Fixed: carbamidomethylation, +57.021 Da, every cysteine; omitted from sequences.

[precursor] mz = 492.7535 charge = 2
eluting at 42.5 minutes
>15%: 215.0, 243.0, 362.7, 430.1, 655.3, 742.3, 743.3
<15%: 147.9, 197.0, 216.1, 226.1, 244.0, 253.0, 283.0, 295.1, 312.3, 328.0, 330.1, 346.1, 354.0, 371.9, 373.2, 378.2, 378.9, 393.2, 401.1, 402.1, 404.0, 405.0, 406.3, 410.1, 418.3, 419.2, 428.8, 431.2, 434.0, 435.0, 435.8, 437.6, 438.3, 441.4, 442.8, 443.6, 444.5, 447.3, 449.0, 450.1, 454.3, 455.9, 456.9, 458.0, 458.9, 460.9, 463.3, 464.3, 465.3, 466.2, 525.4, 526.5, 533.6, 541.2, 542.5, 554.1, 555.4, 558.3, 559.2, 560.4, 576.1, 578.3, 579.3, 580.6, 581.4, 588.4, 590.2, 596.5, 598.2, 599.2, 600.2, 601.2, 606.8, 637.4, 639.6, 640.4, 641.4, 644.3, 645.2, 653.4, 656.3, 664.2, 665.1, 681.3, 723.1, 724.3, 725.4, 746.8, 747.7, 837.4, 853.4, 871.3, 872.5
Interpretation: LESPQGPKE 0.50 or IESPQGPKE 0.50
Mass alone cannot separate the I and L versions.
Marked peaks under the best match:
* 147.9 = y1
* 215.0 = a2
* 243.0 = b2
* 330.1 = b3
* 362.7 = y7-H2O^2
* 373.2 = y3
* 430.1 = y4
* 431.2 = y4 13C
* 541.2 = y5-NH3
* 558.3 = y5
* 655.3 = y6
* 656.3 = y6 13C
* 724.3 = y7-H2O
* 725.4 = y7-H2O 13C
* 742.3 = y7
* 743.3 = y7 13C
* 837.4 = b8
* 853.4 = y8-H2O
* 871.3 = y8
* 872.5 = y8 13C

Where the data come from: Sample origin: Schizosaccharomyces pombe OY26. Sample details: strain: oy26; material: whole cell lysate; extract: in-gel digest with GluC. Proteins were proteolysed with Glu-C. Instrument and fragmentation method: LTQ Orbitrap Elite, CID. Fragment m/z values are accurate only to about 0.5.